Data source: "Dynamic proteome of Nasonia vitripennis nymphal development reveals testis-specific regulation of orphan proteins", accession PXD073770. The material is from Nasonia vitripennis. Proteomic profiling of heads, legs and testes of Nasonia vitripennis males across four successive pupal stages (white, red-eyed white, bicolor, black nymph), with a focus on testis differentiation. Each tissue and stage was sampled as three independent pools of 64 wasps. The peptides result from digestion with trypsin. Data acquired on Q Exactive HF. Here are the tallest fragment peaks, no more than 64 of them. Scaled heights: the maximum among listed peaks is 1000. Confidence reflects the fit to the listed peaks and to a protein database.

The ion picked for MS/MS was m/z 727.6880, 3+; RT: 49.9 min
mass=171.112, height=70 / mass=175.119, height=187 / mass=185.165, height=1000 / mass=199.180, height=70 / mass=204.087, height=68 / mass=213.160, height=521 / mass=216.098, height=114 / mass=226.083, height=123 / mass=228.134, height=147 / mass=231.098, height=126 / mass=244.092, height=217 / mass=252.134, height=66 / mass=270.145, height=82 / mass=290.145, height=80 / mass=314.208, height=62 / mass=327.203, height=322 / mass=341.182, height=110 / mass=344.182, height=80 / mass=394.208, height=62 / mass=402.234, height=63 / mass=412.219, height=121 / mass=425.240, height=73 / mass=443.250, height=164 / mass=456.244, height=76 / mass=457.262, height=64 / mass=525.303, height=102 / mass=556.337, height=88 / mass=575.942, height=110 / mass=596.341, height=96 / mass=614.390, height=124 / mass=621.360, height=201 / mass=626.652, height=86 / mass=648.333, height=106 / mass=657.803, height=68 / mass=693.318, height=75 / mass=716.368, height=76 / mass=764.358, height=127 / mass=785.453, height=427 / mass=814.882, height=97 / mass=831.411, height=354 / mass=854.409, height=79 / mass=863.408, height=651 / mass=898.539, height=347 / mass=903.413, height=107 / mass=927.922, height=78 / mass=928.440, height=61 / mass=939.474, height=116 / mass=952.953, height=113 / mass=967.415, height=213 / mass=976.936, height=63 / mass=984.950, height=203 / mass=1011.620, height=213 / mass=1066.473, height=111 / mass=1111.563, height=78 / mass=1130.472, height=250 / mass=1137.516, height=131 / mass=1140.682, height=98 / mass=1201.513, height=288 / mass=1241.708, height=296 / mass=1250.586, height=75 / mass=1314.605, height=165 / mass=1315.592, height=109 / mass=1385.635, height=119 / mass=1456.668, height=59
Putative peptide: VINEPTAAALAYGM(+15.99)DKTEDR (0.99)
Molecular formula: C92H149N25O34S
Theoretical neutral mass: 2180.0419 Da
Mass error: +0.1 ppm
Explained intensity: 66%
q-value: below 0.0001
Protein: Heat shock 70 kDa protein cognate 5 (A0A7M7LL53)
Position in protein: 224-243
Species: Nasonia vitripennis
Observed mass: 2180.042 Da
Order taken from the database: V1-I2, G13-D15, T17-E18
Peak assignments:
- y1, 175.119
- a2, 185.165
- b2, 213.160
- NE-CO internal, 216.098
- NE-H2O internal, 226.083
- IN internal, 228.134
- TE internal, 231.098
- NE internal, 244.092
- PTA-H2O internal, 252.134
- PTA internal, 270.145
- y2, 290.145
- b3, 327.203
- PTAA internal, 341.182
- PTAAA internal, 412.219
- b4, 456.244
- PTAAAL internal, 525.303
- y5, 648.333
- y11^2, 657.803
- y12^2, 693.318
- y14^2, 764.358
- y15^2, 814.882
- b16^2, 831.411
- y16-H2O^2, 854.409
- y16^2, 863.408
- y8-CH4SO, 903.413
- y17^2, 927.922
- y18-CH4SO^2, 952.953
- y8, 967.415
- y18^2, 984.950
- y9-CH4SO, 1066.473
- y9, 1130.472
- y10-CH4SO, 1137.516
- y10, 1201.513
- y11, 1314.605
- y12, 1385.635
- y13, 1456.668